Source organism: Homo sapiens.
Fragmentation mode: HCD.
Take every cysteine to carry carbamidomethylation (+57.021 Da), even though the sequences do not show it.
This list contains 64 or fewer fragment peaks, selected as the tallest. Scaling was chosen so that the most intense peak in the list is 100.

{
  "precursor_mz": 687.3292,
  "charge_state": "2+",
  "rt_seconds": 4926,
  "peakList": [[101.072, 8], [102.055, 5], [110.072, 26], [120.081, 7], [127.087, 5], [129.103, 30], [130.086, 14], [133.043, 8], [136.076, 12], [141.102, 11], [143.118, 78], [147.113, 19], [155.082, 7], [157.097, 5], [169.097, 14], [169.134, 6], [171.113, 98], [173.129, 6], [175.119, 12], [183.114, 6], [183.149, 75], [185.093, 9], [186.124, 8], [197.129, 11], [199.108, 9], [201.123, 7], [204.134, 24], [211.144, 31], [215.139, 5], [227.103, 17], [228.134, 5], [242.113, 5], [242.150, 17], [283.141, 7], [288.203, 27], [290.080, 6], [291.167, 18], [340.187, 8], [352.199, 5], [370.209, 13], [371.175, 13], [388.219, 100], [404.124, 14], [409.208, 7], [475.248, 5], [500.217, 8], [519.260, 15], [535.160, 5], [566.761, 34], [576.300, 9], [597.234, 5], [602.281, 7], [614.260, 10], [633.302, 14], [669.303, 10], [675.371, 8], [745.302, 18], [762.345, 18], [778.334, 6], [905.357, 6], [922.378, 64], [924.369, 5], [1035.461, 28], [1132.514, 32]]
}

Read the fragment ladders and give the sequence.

Given a precursor m/z of 687.3292 and a charge of 2+, the neutral mass equals 1372.644 Da.

Take water plus a proton (19.018) as the start and read the y series from the C-terminus:
y1 147.113: +128.095 = K
y2 204.134: +57.021 = G
y3 291.167: +87.033 = S
y4 388.219: +97.052 = P
y5 519.260: +131.041 = M
y6 633.302: +114.042 = N
y7 762.345: +129.043 = E
y8 922.378: +160.033 = C(+57.02)
y9 1035.461: +113.083 = L/I
y10 1132.514: +97.053 = P
From the last y ion to the intact peptide (MH+): 241.14 = possibly L/I + Q (order not shown)

The b series goes from the N-terminus, and its starting value is a proton (1.007):
b2 171.113: +170.106 = possibly A + V, or G + L/I (order not shown)
b3 242.150: +71.037 = A

The steps fix [gap 170.106]APLCENMPSGK, where a mass stands for residues that they leave open. I and L are not distinguished.

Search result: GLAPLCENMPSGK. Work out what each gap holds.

GL weighs 170.106, for the gap of 170.106.
Calculated mass 1372.648 Da; observed 1372.644 Da.

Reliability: 99%
What each peak is:
388.219: y4+
171.113: b2+
143.118: a2+
183.149: PL-CO internal
922.378: y8+
566.761: y10++
1132.514: y10+
211.144: PL internal
129.103: y1-H2O+
1035.461: y9+
204.134: y2+
147.113: y1+
291.167: y3+
745.302: PLCENM internal
762.345: y7+
242.150: b3+
519.260: y5+
169.097: AP internal
130.086: y1-NH3+
404.124: CEN internal
633.302: y6+
370.209: y4-H2O+
371.175: PLC internal
141.102: AP-CO internal
614.260: PLCEN internal
185.093: PS internal
133.043: Imm-C(cam)
186.124: y2-H2O+
500.217: PLCE internal
602.281: y11++
290.080: CE internal
905.357: y8-NH3+
157.097: PS-CO internal
102.055: Imm-E
242.113: PSG internal